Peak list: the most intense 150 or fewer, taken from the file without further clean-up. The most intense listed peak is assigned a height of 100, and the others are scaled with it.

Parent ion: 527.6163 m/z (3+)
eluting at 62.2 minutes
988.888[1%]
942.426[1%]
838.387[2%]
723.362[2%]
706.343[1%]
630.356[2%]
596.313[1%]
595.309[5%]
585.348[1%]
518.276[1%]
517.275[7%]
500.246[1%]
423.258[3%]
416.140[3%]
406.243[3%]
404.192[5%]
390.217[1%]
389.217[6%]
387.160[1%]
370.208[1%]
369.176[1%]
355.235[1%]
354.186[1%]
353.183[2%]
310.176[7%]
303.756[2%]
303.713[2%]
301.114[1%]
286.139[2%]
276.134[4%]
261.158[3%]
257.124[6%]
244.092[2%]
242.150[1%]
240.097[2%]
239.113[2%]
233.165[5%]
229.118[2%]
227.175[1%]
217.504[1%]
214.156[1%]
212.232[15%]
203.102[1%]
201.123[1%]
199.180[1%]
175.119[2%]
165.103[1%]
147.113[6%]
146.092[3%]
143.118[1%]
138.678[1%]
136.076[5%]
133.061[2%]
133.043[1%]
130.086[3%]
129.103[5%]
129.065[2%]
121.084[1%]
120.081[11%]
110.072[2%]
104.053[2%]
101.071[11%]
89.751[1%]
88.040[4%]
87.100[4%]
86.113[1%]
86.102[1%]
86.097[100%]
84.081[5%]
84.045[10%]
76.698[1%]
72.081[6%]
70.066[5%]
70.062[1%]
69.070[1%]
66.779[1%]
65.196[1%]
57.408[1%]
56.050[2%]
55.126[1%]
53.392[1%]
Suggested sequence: IFQQLLDQGDIYK (firm, 99%)
Modifications: none; Molecular formula: C73H113N17O22; Error: +1.6 ppm; Explained intensity: 77%; Cleavages seen: 10 of 12; Order taken from the database: I1-F2, G9-D10
Identified fragments:
mz,ion
147.11,y1
310.18,y2
423.26,y3
595.31,y5
723.36,y6
838.39,y7
261.16,b2
389.22,b3
517.28,b4
630.36,b5
129.10,y1-H2O
130.09,y1-NH3
706.34,y6-NH3
353.18,y6-H2O^2
500.25,b4-NH3
233.17,a2
199.18,internal-LL-CO
201.12,internal-LD-CO
214.16,internal-QL-CO
227.18,internal-LL
229.12,internal-LD
242.15,internal-QL
244.09,internal-DQ
257.12,internal-QQ
276.13,internal-FQ
286.14,internal-GDI
301.11,internal-DQG
355.24,internal-QLL
370.21,internal-QQL
404.19,internal-FQQ
416.14,internal-DQGD
84.05,imm. Q-NH3
84.08,imm. K-NH3
86.10,imm. L/I
88.04,imm. D
101.07,imm. Q
120.08,imm. F
136.08,imm. Y
87.10,imm. L/I isotope
121.08,imm. F isotope
390.22,b3 isotope
518.28,b4 isotope
596.31,y5 isotope

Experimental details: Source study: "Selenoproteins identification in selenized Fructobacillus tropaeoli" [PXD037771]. Sampled organism(s): Fructobacillus tropaeoli. The sample: strain: CRL 2034; material: cell-free extract; medium: MRSf; time: 24 h growth; extract: size-exclusion chromatography selenium peak fraction, trypsin digest. Peptides were generated by digestion with trypsin. Peptides were fragmented with HCD and the spectra were recorded on Q Exactive HF.